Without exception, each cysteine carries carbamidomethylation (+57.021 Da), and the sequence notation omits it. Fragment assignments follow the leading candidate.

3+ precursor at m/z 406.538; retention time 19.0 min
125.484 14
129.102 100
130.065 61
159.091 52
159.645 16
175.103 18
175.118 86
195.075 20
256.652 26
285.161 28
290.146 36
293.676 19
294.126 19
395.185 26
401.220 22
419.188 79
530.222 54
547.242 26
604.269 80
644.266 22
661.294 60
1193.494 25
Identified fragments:
ion	m/z
y1	175.12
y2	290.15
y3	419.19
y4	547.24
y5	604.27
y6	661.29
b2++	129.10
y4-NH3	530.22
y5-NH3++	294.13
y6-NH3	644.27
Imm-W	159.09
Possible sequences: {"KKNWGGQEDR": "confident, 99%"}
Modifications: none
Formula: C51H80N18O17
Bond coverage: 7 of 9
Source protein: Pre-B-cell leukemia transcription factor-interacting protein 1 (PBXIP1, Q96AQ6)
Protein's organism: Homo sapiens
Order taken from the database: N3-W4

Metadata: The sample was taken from Homo sapiens. Recorded for this sample: material: retinal pigment epithelium, organelle-enriched fraction; clinical group: no AMD (Minnesota Grading System stage 1). Digestion was done with trypsin. Instrument of acquisition: Orbitrap Fusion Lumos.